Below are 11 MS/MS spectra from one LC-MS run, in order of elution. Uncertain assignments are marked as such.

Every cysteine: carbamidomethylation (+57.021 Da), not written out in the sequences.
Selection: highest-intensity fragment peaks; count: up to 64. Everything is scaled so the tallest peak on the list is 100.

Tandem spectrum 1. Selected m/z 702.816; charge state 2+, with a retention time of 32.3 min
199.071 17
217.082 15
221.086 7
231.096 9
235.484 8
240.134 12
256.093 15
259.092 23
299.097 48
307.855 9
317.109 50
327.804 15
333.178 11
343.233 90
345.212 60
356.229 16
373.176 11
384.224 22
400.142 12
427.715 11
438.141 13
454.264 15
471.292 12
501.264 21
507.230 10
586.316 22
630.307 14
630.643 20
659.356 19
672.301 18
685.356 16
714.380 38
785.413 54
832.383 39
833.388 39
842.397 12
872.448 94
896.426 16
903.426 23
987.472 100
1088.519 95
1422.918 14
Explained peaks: 343.233 (y3 +PVK), 471.292 (y4 +Q), 586.316 (y5 +D), 714.380 (y6 +Q), 785.413 (y7 +A), 872.448 (y8 +S), 987.472 (y9 +D), 1088.519 (y10 +T), 317.109 (b3 +[+43.0058]-GSE), 454.264 (y4-NH3), 299.097 (b3-H2O), 400.142 (b4-H2O), 199.071 (internal-SE-H2O), 217.082 (internal-SE), 231.096 (internal-ET)
Plausible peptides:
* [+43.0058]-GSETDSAQDQPVK, probability 99%
Formula: C55H89N17O26
Residues the ladder does not order: G1-E3, P11-K13

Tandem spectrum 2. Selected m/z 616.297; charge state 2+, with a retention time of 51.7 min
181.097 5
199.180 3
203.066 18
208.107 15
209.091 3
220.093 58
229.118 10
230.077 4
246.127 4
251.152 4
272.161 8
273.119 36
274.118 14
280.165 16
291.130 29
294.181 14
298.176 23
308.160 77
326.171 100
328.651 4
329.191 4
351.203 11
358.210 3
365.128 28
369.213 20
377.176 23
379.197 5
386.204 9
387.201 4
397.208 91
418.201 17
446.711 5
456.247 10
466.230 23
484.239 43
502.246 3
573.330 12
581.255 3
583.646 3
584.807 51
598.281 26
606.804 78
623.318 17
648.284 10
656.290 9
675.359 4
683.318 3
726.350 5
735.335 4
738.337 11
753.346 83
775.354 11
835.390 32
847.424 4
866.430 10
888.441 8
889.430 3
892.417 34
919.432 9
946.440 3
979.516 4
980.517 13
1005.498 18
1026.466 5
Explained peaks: 294.181 (y2 +FK), 351.203 (y3 +G), 623.318 (y6 +GSQ), 738.337 (y7 +D), 835.390 (y8 +P), 418.201 (y8^2+), 892.417 (y9 +G), 446.711 (y9^2+), 1005.498 (y10 +L), 397.208 (b4), 753.346 (b8), 209.091 (b2-H2O), 379.197 (b4-H2O), 735.335 (b8-H2O), 369.213 (a4), 273.119 (internal-GSQ)
Plausible peptides:
* Q[+0.9840]PLGPDGSQGFK, probability 45%
* QPLGPDGSQGFK at M+1, probability 45%
Either deamidation, or the instrument picked a heavier isotope.

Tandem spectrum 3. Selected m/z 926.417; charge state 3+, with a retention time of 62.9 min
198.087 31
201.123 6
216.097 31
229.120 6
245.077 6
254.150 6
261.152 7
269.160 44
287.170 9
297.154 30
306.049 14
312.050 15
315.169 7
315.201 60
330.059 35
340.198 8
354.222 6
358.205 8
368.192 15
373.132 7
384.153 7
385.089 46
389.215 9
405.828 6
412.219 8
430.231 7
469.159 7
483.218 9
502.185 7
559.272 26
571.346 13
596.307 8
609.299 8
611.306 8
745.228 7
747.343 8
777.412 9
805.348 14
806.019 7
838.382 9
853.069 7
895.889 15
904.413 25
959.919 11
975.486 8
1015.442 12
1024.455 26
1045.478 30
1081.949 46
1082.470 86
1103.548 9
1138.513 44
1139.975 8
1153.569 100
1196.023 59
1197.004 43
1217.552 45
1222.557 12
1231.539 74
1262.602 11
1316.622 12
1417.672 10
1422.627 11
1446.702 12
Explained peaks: 315.201 (y3 +PAK), 430.231 (y4 +D), 559.272 (y5 +E), 1045.478 (y10), 1217.552 (y12 +TA), 1316.622 (y13 +V), 1417.672 (y14 +T), 838.382 (y16^2+ +EE), 895.889 (y17^2+ +D), 959.919 (y18^2+ +Q), 1024.455 (y19^2+ +E), 1081.949 (y20^2+ +D), 1138.513 (y21^2+ +L), 1196.023 (y22^2+ +D), 216.097 (b3 +GGT), 315.169 (b4 +V), 1231.539 (b24^2+), 201.123 (y2-NH3), 412.219 (y4-H2O), 1015.442 (y19-H2O^2+), 1222.557 (y23-H2O^2+), 198.087 (b3-H2O), 297.154 (b4-H2O), 368.192 (b5-H2O), 483.218 (b6-H2O), 596.307 (b7-H2O), 287.170 (a4), 229.120 (internal-DL), 245.077 (internal-DE), 373.132 (internal-DEQ)
Plausible peptides:
* GGTVADLDEQDEETVTAGGKEDEDPAK at M+1, probability 90%
Formula: C112H178N30O52
Residues the ladder does not order: G1-T3, T16-A17, G18-D22, P25-K27

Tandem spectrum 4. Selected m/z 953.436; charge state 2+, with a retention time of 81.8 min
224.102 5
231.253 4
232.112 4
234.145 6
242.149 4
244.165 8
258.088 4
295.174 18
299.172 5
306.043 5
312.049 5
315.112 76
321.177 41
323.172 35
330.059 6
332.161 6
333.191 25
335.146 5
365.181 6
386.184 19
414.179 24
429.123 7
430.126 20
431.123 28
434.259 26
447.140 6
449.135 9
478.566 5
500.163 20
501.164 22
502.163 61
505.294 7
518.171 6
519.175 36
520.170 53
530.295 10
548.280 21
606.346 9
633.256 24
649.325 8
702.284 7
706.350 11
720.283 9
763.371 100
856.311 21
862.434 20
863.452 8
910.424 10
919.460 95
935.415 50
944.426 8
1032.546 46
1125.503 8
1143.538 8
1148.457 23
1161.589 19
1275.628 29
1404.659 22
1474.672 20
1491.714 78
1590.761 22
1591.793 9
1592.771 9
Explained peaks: 333.191 (y2 +WK), 548.280 (y4 +SQ), 649.325 (y5 +T), 706.350 (y6 +G), 763.371 (y7 +G), 862.434 (y8 +V), 919.460 (y9 +G), 1032.546 (y10 +L), 1161.589 (y11 +E), 1275.628 (y12 +N), 1404.659 (y13 +E), 1491.714 (y14 +S), 1590.761 (y15 +V), 315.112 (b3 +GPC), 414.179 (b4 +V), 1474.672 (y14-NH3), 856.311 (b8-NH3), 386.184 (a4), 944.426 (precursor-NH3^2+), 258.088 (internal-PC)
Plausible peptides:
* GPCVSENELGVGGTSQWK at M+1, probability 90%
Formula: C80H125N23O29S
Residues the ladder does not order: G1-C3, S15-Q16, W17-K18

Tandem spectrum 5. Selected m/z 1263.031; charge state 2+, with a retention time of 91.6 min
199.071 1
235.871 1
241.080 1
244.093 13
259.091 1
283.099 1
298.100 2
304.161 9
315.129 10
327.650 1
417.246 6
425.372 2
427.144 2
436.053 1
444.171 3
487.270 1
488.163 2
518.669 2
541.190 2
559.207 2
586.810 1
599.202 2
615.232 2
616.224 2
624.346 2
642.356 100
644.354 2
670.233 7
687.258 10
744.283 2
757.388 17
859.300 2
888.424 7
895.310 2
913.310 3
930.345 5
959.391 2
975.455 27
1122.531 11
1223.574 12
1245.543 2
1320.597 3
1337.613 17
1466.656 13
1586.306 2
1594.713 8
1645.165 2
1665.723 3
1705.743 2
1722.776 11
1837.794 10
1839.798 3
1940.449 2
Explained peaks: 304.161 (y2 +ER), 417.246 (y3 +L), 642.356 (y5 +PQ), 757.388 (y6 +D), 888.424 (y7 +M), 975.455 (y8 +S), 1122.531 (y9 +F), 1223.574 (y10 +T), 1337.613 (y11 +N), 1466.656 (y12 +E), 1594.713 (y13 +Q), 1722.776 (y15 +GA), 1837.794 (y16 +D), 244.093 (b2 +DQ), 315.129 (b3 +A), 444.171 (b4 +E), 687.258 (b6 +NE), 859.300 (b8 +DG), 930.345 (b9 +A), 624.346 (y5-H2O), 1320.597 (y11-NH3), 1705.743 (y15-NH3), 298.100 (b3-NH3), 427.144 (b4-NH3), 541.190 (b5-NH3), 670.233 (b6-NH3), 913.310 (b9-NH3), 488.163 (internal-ENED)
Plausible peptides:
* DQAENEDGAQENTFSMDPQLER at M+1, probability 90%
Formula: C101H154N30O44S
Residues the ladder does not order: D1-Q2, N5-E6, P18-Q19, E21-R22

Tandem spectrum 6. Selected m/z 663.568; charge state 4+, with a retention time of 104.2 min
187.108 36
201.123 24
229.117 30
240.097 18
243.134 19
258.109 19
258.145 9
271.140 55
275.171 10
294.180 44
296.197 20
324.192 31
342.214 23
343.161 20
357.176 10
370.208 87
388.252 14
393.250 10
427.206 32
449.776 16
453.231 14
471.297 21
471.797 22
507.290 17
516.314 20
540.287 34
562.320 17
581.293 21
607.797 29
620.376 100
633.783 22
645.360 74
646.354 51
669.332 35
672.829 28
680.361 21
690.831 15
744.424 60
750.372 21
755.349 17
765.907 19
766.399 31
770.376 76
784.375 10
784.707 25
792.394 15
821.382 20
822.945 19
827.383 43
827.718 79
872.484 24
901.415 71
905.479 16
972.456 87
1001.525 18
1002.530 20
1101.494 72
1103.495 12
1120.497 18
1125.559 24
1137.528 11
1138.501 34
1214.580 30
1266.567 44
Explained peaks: 427.206 (y3 +HDR), 540.287 (y4 +L), 669.332 (y5 +E), 770.376 (y6 +T), 901.415 (y7 +M), 972.456 (y8 +A), 1101.494 (y9 +E), 1214.580 (y10 +L), 607.797 (y10^2+), 784.375 (y20^3+), 827.383 (y21^3+ +E), 343.161 (internal-DIN), 357.176 (internal-INE), 784.707 (y20^3+ 13C), 827.718 (y21^3+ 13C)
Plausible peptides:
* AVEDINEHITDAQLEAMTELHDR at M+1, probability 80%
* AVEDIN[+0.9840]EHITDAQLEAMTELHDR, probability 5%

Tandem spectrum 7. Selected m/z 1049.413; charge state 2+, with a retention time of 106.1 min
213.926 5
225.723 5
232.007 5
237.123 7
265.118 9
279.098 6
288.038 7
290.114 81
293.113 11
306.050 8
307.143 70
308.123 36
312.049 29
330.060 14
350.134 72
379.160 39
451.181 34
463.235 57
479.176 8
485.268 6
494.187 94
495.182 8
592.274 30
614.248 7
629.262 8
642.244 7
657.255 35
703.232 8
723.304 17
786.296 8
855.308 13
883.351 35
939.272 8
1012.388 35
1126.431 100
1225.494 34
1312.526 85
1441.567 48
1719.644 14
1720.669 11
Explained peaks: 307.143 (y2 +CK), 463.235 (y4 +GV), 592.274 (y5 +E), 723.304 (y6 +M), 883.351 (y7 +C), 1012.388 (y8 +E), 1126.431 (y9 +N), 1225.494 (y10 +V), 1312.526 (y11 +S), 1441.567 (y12 +E), 1719.644 (y14 +DY), 308.123 (b2 +[+43.0058]-TY), 379.160 (b3 +A), 494.187 (b4 +D), 657.255 (b5 +Y), 786.296 (b6 +E), 290.114 (b2-H2O), 855.308 (b7-H2O), 265.118 (internal-YE-CO), 279.098 (internal-DY), 293.113 (internal-YE), 350.134 (internal-YAD), 479.176 (internal-ADYE)
Plausible peptides:
* [+43.0058]-TYADYESVNECMEGVCK, probability 99%
Formula: C85H128N22O34S3
Residues the ladder does not order: T1-Y2, G14-V15, C16-K17

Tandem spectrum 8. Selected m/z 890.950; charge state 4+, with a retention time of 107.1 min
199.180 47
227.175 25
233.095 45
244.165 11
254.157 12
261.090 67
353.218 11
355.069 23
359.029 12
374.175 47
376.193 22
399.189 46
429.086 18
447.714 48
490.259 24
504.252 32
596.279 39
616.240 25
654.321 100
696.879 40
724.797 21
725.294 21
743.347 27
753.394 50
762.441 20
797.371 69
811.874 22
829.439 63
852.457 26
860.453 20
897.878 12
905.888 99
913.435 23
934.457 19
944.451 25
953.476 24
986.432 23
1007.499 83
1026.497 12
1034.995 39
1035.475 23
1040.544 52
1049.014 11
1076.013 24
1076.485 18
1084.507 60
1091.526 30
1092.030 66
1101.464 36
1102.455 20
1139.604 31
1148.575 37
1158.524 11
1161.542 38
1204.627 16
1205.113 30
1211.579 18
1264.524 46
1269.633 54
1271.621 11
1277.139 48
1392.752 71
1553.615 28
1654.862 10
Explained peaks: 654.321 (y6), 753.394 (y7 +V), 852.457 (y8 +V), 1040.544 (y10 +ST), 1139.604 (y11 +V), 1392.752 (y14 +PGV), 696.879 (y14^2+), 1654.862 (y16 +YV), 1277.139 (y25^2+), 254.157 (b2 +RP), 797.371 (b6), 399.189 (b6^2+), 447.714 (b7^2+ +P), 1007.499 (b8 +L), 504.252 (b8^2+), 811.874 (b14^2+), 1034.995 (b18^2+), 1084.507 (b19^2+ +V), 1161.542 (b21^2+ +PG), 944.451 (b17-H2O^2+), 1076.013 (b19-NH3^2+), 353.218 (internal-VPGV), 616.240 (internal-PGMSEN)
Plausible peptides:
* RPHDYQPLPGMSENPSVYVPGVVSTVVPDSAHK at M+1, probability 90%
Formula: C158H243N43O49S
Residues the ladder does not order: R1-P2, H3-Q6, P9-N14, P15-V17, P20-G21, S24-T25, P28-K33

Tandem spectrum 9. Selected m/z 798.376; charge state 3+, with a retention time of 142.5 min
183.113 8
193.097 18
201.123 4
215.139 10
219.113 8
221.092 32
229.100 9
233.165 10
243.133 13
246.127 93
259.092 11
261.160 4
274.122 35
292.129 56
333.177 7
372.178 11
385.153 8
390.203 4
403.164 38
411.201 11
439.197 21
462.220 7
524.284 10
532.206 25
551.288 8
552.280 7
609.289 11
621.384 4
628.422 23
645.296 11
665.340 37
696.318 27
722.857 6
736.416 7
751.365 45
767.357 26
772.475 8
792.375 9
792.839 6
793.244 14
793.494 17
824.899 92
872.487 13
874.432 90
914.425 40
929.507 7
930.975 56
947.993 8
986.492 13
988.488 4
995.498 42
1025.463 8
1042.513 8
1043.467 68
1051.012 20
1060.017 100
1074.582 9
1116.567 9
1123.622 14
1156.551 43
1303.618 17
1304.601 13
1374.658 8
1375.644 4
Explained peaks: 628.422 (y5), 872.487 (y7 +ED), 551.288 (y9^2+ +ND), 665.340 (y11^2+ +VE), 722.857 (y12^2+ +D), 751.365 (y13^2+ +G), 824.899 (y14^2+ +F), 874.432 (y15^2+ +V), 930.975 (y16^2+ +L), 995.498 (y17^2+ +E), 1060.017 (y18^2+ +E), 1116.567 (y19^2+ +L), 274.122 (b2 +CL), 403.164 (b3 +E), 532.206 (b4 +E), 645.296 (b5 +L), 986.492 (y17-H2O^2+), 1051.012 (y18-H2O^2+), 385.153 (b3-H2O), 246.127 (a2), 792.375 (precursor-NH3^3+), 215.139 (internal-LE-CO), 243.133 (internal-LE), 259.092 (internal-EE), 372.178 (internal-LEE)
Plausible peptides:
* CLEELVFGDVENDEDALLRR at M+1, probability 90%
Formula: C101H162N28O37S
Residues the ladder does not order: V10-E11, N12-D13, E14-D15, A16-R20

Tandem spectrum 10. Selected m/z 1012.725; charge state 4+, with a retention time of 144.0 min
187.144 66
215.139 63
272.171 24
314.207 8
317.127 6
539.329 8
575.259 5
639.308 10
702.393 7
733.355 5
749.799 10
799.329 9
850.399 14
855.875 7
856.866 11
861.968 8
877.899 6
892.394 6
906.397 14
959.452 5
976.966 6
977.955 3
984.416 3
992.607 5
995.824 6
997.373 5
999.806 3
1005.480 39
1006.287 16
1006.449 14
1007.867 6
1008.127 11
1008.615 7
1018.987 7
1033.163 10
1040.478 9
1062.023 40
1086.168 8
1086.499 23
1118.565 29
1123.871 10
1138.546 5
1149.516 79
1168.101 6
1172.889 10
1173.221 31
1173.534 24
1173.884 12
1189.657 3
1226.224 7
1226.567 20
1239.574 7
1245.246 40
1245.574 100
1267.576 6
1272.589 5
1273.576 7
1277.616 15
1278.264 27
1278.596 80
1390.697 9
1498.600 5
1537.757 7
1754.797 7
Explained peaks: 272.171 (y2 +PR), 850.399 (y8), 1149.516 (y11 +PSD), 575.259 (y11^2+), 1277.616 (y12 +K), 639.308 (y12^2+), 1390.697 (y13 +L), 1537.757 (y14 +F), 976.966 (y18^2+), 1005.480 (y19^2+ +G), 1062.023 (y20^2+ +L), 1118.565 (y21^2+ +I), 1168.101 (y22^2+ +V), 1086.168 (y29^3+), 1123.871 (y30^3+ +L), 1172.889 (y31^3+ +F), 1226.224 (y32^3+ +C), 1245.246 (y33^3+ +G), 1278.264 (y34^3+ +V), 215.139 (b2 +TL), 314.207 (b3 +V), 856.866 (b14^2+), 906.397 (b15^2+ +V), 1173.534 (b31^3+), 187.144 (a2), 317.127 (internal-VGC), 1086.499 (y29^3+ 13C), 1173.221 (y31^3+ 13C), 1226.567 (y32^3+ 13C), 1245.574 (y33^3+ 13C), 1278.596 (y34^3+ 13C)
Plausible peptides:
* TLVGCFLCTDRDCNVILGSAQEFLKPSDSFSAGEPR at M+1, probability 90%
Formula: C173H272N48O58S3
Residues the ladder does not order: T1-L2, C8-N14, S19-E22, P26-D28, S29-S31, A32-E34, P35-R36

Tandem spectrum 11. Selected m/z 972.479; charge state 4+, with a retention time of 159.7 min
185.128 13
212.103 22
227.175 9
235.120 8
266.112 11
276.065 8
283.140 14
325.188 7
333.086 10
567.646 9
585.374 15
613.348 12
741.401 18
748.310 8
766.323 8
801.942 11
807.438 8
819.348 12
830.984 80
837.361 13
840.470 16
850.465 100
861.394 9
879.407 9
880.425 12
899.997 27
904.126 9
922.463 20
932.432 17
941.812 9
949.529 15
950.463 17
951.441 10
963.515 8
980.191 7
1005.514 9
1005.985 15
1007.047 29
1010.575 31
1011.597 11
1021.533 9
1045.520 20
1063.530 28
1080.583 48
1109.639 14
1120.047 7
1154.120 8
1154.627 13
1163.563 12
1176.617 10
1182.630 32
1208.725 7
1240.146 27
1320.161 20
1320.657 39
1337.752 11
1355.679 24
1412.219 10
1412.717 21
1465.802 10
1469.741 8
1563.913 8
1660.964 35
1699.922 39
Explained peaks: 613.348 (y5), 741.401 (y6 +Q), 840.470 (y7 +V), 1010.575 (y9 +GL), 1109.639 (y10 +V), 1208.725 (y11 +V), 1337.752 (y12 +E), 1465.802 (y13 +Q), 801.942 (y14^2+ +H), 1699.922 (y15 +P), 850.465 (y15^2+), 899.997 (y16^2+ +V), 949.529 (y17^2+ +V), 1007.047 (y18^2+ +D), 1080.583 (y19^2+ +F), 1154.120 (y20^2+ +F), 1182.630 (y21^2+ +G), 1240.146 (y22^2+ +D), 1320.161 (y23^2+ +C), 880.425 (y23^3+), 1355.679 (y24^2+ +A), 904.126 (y24^3+), 1412.219 (y25^2+ +L), 941.812 (y25^3+), 185.128 (b2 +AL), 837.361 (b8), 950.463 (b9 +L), 1063.530 (b10 +L), 1176.617 (b11 +L), 325.188 (b4-H2O), 819.348 (b8-H2O), 932.432 (b9-H2O), 1045.520 (b10-H2O), 227.175 (internal-LL), 235.120 (internal-PH), 276.065 (internal-CD), 333.086 (internal-CDG), 1154.627 (y20^2+ 13C), 1320.657 (y23^2+ 13C), 1412.717 (y25^2+ 13C)
Plausible peptides:
* ALTGSEDYLLLACDGFFDVVPHQEVVGLVQSHLTR at M+1, probability 90%
Formula: C174H269N45O54S
Residues the ladder does not order: A1-L2, T3-Y8, G27-L28, S31-R35

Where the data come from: The sample originates from Homo sapiens. Proteins were subjected to digestion with trypsin. Frag. method: HCD.